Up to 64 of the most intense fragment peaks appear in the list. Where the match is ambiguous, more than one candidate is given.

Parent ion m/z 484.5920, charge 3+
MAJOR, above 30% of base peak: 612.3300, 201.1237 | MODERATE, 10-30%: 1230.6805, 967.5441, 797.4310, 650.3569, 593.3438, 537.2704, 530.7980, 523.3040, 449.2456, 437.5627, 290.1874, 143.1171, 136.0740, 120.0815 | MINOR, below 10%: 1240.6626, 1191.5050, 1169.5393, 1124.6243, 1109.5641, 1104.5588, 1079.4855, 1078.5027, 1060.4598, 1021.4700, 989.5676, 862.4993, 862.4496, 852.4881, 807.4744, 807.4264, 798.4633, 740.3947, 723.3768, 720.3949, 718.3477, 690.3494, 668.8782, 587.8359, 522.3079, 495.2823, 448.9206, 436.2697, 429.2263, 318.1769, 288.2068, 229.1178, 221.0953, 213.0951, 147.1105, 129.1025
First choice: DLYAHLNDHLLK
P(correct): 99%
Modified residues: none
Molecular formula: C66H102N18O19
Calculated monoisotopic mass: 1450.7569 Da
Share of listed intensity explained: 39%
Bonds covered: 7 of 11
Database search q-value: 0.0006
Precursor neutral mass: 1450.754 Da
Residues the ladder does not order: L6-H9
Matched peaks:
mz,ion
612.3300,y10++
201.1237,a2
530.7980,y9++
136.0740,Imm-Y
129.1025,y1-H2O
147.1105,y1
495.2823,y8++
989.5676,y8
852.4881,y7
229.1178,b2
668.8782,y11++
1079.4855,b9

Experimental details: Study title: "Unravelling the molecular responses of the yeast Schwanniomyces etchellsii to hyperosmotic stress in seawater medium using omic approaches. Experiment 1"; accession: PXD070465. Recorded for this sample: organism: Schwanniomyces etchellsii; strain: CECT 11406; material: yeast cells. The digesting enzyme was trypsin. The data come from TripleTOF 6600+.